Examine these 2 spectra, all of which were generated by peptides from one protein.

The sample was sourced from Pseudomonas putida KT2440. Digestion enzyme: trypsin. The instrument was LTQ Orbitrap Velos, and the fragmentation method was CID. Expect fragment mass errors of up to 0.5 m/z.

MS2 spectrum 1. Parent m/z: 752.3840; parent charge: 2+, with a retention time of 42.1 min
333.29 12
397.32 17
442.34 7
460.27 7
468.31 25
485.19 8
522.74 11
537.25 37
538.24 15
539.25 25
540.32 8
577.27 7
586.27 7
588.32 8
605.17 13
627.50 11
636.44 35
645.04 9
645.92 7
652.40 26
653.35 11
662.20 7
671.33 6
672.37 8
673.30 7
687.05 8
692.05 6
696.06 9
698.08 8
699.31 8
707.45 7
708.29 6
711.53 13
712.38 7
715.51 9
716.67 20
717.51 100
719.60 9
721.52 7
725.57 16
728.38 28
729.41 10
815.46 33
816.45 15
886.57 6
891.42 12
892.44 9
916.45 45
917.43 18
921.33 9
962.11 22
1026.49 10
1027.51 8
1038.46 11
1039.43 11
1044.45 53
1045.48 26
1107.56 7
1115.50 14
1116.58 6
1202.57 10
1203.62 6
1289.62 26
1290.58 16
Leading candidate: LTSSAQTYLAASYK
Posterior probability: 0.99
Explained peaks: 397.32 y3, 442.34 b5-H2O, 460.27 b5, 468.31 y4, 522.74 y9++, 539.25 y5, 540.32 y5 isotope, 588.32 b6, 636.44 y12-H2O++, 652.40 y6, 653.35 y6 isotope, 671.33 b7-H2O, 672.37 b7-NH3, 696.06 y13++, 815.46 y7, 816.45 y7 isotope, 916.45 y8, 917.43 y8 isotope, 1026.49 y9-H2O, 1044.45 y9, 1045.48 y9 isotope, 1107.56 b11, 1115.50 y10, 1116.58 y10 isotope, 1202.57 y11, 1203.62 y11 isotope, 1289.62 y12, 1290.58 y12 isotope

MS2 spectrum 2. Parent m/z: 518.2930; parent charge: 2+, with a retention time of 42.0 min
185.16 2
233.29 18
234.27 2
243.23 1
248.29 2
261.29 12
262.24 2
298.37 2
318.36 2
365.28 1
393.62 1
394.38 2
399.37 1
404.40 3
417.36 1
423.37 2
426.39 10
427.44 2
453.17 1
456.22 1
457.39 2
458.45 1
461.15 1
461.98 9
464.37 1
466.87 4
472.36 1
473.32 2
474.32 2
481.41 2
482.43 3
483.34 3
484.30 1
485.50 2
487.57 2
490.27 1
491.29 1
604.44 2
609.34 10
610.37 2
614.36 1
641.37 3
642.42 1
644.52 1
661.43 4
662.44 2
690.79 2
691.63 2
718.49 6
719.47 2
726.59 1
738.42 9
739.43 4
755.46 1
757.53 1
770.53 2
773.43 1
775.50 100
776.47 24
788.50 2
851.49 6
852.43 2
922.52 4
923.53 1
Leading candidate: LFGGGSLGVTK
Posterior probability: 0.99
Explained peaks: 233.29 a2, 248.29 y2, 261.29 b2, 404.40 y4, 461.98 y10++, 718.49 y8, 719.47 y8 isotope, 775.50 y9, 776.47 y9 isotope, 922.52 y10, 923.53 y10 isotope

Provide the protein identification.
Outer membrane protein H1 (oprH, Q88NM2).

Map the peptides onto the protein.
LFGGGSLGVTK (115-125), LTSSAQTYLAASYK (187-200).

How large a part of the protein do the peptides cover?
25 of 201 amino acid residues (12%).